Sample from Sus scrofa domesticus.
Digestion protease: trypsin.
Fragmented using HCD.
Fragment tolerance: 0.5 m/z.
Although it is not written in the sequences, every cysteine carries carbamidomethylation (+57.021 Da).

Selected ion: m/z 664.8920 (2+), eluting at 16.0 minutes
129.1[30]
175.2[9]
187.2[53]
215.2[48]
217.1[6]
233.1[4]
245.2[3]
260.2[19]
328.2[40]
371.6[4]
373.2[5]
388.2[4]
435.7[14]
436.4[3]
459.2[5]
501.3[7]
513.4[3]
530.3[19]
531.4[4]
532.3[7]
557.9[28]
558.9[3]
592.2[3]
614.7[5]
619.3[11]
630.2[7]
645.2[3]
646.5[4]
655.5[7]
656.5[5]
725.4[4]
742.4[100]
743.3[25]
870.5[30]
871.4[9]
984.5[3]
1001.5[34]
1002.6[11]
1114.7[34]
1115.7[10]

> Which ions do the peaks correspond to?
175.2 y1, 530.3 y4, 645.2 y5, 742.4 y6, 870.5 y7, 435.7 y7^2, 1001.5 y8, 501.3 y8^2, 1114.7 y9, 557.9 y9^2, 215.2 b2, 328.2 b3, 459.2 b4, 513.4 y4-NH3, 725.4 y6-NH3, 984.5 y8-NH3, 187.2 a2, 531.4 y4+i, 743.3 y6+i, 871.4 y7+i, 1002.6 y8+i, 1115.7 y9+i

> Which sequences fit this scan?
TILMKPDQKVR
Chance of being right: 99%

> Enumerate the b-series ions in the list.
b2, b3 and b4.

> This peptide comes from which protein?
Major seminal plasma glycoprotein PSP-II (P35496), residues 54 to 64; number of other genes with the same peptide: 3.

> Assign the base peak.
m/z 742.4, ion y6, the last 6 residues (PDQKVR), charge 1+.

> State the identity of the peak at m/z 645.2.
For m/z 645.2, the assignment is y5: the last 5 residues (DQKVR), charge 1+.